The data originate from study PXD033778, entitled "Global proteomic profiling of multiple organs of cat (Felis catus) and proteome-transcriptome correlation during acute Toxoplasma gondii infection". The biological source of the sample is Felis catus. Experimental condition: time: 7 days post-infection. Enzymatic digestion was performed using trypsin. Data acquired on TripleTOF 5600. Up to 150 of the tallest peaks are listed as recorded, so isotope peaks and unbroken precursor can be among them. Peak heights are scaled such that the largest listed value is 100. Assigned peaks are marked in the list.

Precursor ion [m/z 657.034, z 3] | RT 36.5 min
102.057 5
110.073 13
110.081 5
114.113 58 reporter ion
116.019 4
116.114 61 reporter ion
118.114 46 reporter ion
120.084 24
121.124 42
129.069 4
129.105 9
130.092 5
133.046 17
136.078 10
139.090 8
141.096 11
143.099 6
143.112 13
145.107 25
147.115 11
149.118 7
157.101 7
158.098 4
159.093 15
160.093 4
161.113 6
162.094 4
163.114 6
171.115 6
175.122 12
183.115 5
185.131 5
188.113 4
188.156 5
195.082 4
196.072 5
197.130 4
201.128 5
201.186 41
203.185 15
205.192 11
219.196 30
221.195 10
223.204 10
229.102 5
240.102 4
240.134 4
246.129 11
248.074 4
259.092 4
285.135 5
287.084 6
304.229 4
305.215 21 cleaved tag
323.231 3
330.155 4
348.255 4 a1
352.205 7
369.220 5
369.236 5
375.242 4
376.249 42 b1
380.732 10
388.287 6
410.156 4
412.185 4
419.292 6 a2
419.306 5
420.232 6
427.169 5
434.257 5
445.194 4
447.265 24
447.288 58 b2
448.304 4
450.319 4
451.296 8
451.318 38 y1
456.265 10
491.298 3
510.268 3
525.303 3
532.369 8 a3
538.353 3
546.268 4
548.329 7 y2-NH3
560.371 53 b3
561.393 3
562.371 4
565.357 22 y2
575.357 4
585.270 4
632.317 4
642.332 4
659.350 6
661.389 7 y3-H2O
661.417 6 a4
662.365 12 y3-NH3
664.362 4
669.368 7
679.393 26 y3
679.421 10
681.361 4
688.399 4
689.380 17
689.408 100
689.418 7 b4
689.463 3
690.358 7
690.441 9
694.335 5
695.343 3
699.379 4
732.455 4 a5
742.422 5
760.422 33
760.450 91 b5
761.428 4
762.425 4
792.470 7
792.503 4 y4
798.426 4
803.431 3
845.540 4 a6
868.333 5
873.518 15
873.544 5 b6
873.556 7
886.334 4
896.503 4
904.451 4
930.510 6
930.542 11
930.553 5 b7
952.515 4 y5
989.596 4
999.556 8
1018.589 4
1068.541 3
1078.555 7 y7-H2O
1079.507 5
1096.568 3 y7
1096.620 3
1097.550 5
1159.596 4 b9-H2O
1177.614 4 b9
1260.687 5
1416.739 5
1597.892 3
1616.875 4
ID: [iTRAQ8plex]-AALEALGSC[Carbamidomethyl]LNNK[iTRAQ8plex] (confidence 99%)
Elemental formula: C70[13C]14H145N23[15N]2O26S
Calculated monoisotopic mass: 1968.0924 Da
Intensity explained: 38%
Protein match: Serine hydroxymethyltransferase (SHMT2, A0ABI7YGU1)
Position in protein: 411-423
Order not shown by the fragments: none